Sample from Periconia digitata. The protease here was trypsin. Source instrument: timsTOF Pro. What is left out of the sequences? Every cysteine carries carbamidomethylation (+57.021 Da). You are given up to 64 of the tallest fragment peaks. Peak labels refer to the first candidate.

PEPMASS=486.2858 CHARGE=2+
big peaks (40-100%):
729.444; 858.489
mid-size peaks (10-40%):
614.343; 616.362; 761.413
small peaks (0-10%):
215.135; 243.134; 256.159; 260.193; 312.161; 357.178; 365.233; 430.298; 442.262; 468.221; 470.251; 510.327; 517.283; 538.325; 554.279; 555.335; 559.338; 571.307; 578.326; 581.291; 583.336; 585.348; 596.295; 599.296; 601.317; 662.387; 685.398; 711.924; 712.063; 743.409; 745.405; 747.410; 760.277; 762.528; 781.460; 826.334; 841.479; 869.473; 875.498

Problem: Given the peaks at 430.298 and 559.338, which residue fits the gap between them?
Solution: They sit 129.040 apart, and that matches glutamate (E) (residue mass 129.043).

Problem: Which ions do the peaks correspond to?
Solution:
729.444 → y7
858.489 → y8
616.362 → y6
215.135 → a2
571.307 → a6
599.296 → b6
430.298 → y4
559.338 → y5
581.291 → b6-H2O
365.233 → y7^2+
260.193 → y2
243.134 → b2

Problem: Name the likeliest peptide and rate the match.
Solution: IELGEGLIK
Estimated confidence: 99%
Competing matches: none close

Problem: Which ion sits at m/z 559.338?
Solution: m/z 559.338 corresponds to y5, i.e. the last 5 residues (EGLIK), charge 1+.